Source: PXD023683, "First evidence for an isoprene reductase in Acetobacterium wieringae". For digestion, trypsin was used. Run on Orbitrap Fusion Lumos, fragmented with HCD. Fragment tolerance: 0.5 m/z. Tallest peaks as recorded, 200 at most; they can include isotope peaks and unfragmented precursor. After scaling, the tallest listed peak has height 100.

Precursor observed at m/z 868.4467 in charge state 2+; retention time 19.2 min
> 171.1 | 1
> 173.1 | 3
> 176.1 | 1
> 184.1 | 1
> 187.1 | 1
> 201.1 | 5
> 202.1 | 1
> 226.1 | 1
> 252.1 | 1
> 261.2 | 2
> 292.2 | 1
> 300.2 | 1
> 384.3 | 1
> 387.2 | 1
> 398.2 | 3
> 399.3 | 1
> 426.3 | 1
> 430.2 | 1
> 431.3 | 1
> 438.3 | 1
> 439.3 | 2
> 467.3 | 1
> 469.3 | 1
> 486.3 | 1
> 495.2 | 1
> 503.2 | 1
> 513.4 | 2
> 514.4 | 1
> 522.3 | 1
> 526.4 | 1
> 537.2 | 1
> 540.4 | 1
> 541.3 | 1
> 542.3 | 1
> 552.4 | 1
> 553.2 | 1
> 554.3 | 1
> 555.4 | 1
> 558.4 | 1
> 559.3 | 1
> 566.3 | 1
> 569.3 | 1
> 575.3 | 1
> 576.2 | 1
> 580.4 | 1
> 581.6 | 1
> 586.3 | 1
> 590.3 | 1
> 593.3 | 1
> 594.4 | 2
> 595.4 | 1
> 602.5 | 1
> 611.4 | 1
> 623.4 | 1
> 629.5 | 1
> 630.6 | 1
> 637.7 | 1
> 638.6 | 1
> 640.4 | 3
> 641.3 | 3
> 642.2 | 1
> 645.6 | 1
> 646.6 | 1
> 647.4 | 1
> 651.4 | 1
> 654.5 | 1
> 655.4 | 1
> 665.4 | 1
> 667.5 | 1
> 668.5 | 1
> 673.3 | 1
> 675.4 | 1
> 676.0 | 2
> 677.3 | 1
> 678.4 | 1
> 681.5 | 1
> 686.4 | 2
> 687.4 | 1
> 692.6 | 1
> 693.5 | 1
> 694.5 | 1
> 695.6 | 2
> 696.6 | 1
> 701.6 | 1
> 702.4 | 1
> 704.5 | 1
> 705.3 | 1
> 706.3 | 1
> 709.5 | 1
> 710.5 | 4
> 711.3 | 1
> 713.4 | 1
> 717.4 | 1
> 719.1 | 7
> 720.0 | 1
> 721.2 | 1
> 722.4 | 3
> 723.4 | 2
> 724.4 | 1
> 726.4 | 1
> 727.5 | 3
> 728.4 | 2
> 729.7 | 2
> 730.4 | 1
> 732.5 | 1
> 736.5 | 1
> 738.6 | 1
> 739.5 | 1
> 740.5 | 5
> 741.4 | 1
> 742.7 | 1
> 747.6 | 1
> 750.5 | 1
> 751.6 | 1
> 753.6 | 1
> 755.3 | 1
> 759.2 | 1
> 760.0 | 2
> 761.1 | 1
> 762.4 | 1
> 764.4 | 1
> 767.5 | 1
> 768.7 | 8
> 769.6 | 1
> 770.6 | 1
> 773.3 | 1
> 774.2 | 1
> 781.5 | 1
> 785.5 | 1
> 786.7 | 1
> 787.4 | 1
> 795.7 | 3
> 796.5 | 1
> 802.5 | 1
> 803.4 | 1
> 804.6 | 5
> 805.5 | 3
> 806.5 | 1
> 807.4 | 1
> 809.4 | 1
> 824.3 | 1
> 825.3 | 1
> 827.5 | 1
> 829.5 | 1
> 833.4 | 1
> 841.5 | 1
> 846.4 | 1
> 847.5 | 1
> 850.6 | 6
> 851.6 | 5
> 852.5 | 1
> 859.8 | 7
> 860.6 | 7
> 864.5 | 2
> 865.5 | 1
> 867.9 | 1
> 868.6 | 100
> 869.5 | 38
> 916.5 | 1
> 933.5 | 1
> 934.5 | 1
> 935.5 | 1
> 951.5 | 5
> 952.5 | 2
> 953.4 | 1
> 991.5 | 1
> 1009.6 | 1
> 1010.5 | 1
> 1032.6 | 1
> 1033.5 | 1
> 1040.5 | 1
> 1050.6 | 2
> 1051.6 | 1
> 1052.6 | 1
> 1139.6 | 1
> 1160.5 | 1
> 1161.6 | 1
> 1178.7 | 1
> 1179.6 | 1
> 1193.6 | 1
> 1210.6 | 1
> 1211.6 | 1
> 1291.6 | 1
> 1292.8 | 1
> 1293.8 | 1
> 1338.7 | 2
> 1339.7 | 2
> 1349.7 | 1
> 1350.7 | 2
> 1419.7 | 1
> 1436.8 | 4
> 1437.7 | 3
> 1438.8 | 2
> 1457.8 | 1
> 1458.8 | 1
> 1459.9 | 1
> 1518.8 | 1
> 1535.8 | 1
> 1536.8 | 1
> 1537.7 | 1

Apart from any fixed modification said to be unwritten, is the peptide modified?
No modifications to list.

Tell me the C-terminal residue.
K, lysine.

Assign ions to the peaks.
y2 at 261.2 | y3 at 398.2 | y4 at 526.4 | y5 at 640.4 | y6 at 727.5 | y7 at 864.5 | y8 at 951.5 | y9 at 1050.6 | y10 at 1178.7 | y11 at 1292.8 | y12 at 1349.7 | y12++ at 675.4 | y13 at 1436.8 | y13++ at 719.1 | y14 at 1535.8 | y14++ at 768.7 | b2 at 201.1 | b3 at 300.2 | b4 at 387.2 | b6 at 558.4 | b7 at 686.4 | b8 at 785.5 | b10 at 1009.6 | b12 at 1210.6 | b13 at 1338.7 | b15++ at 795.7 | y5-NH3 at 623.4 | y8-H2O at 933.5 | y9-H2O at 1032.6 | y9-NH3 at 1033.5 | y10-NH3 at 1161.6 | y13-NH3 at 1419.7 | y14-NH3 at 1518.8 | b5-H2O at 426.3 | b8-H2O at 767.5 | b10-H2O at 991.5 | b12-NH3 at 1193.6 | b14-H2O at 1457.8 | b14-NH3 at 1458.8 | a2 at 173.1 | parent-H2O++ at 859.8 | y3 isotope at 399.3 | b7 isotope at 687.4 | y6 isotope at 728.4 | y7 isotope at 865.5 | y8 isotope at 952.5 | b10 isotope at 1010.5 | y9 isotope at 1051.6 | b12 isotope at 1211.6 | y11 isotope at 1293.8 | y13 isotope at 1437.7 | b14-NH3 isotope at 1459.9

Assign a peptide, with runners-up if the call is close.
TVVSGNQVSHSNKHNK
Reliability: 0.99
Alternatives: none close

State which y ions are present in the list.
y2, y3, y4, y5, y6, y7, y8, y9, y10, y11, y12, y13 and y14.

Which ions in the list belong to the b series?
b2, b3, b4, b6, b7, b8, b10, b12, b13 and b15.

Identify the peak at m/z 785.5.
The annotation at m/z 785.5 is b8, which stands for the first 8 residues (TVVSGNQV), charge 1+.